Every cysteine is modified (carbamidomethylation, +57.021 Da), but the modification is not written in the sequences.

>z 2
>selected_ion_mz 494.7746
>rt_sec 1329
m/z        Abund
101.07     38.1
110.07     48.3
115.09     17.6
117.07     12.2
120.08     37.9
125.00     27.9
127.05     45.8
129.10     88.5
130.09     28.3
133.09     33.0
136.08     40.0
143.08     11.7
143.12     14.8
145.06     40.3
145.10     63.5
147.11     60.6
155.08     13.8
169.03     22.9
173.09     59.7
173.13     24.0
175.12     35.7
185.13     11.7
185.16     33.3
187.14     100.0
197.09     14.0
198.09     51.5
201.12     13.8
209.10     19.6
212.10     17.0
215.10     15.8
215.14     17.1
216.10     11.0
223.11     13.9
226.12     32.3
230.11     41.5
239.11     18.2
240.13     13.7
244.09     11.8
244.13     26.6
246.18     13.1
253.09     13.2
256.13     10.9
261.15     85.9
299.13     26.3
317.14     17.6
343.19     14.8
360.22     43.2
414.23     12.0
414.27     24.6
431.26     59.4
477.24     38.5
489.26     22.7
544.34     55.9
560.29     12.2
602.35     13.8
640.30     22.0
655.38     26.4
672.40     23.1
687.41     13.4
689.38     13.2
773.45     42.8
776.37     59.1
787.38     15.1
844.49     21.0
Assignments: 147.11 is y1 | 261.15 is y2 | 360.22 is y3 | 431.26 is y4 | 544.34 is y5 | 672.40 is y6 | 773.45 is y7 | 844.49 is y8 | 145.06 is b1 | 216.10 is b2 | 317.14 is b3 | 129.10 is y1-H2O | 130.09 is y1-NH3 | 244.13 is y2-NH3 | 343.19 is y3-NH3 | 414.23 is y4-NH3 | 655.38 is y6-NH3 | 198.09 is b2-H2O | 299.13 is b3-H2O | 117.07 is a1 | 101.07 is imm(Q)
Matches:
1. [Carbamyl]-TATQLAVNK, near certain, 99%
Chemical formula: C41H73N13O15; Calculated monoisotopic mass: 987.5349 Da; Backbone bonds with an ion: 8 of 8; Protein's organism: Homo sapiens; Neutral mass: 987.535 Da; Residues whose order the peaks leave open: none

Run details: Organism of origin: Homo sapiens. Sample conditions: run type: fraction series; strain: MHCC97H; material: cells; health: hepatocellular carcinoma; method: Q Exactive, data-dependent LC-MS/MS. The peptide ions were fragmented by HCD.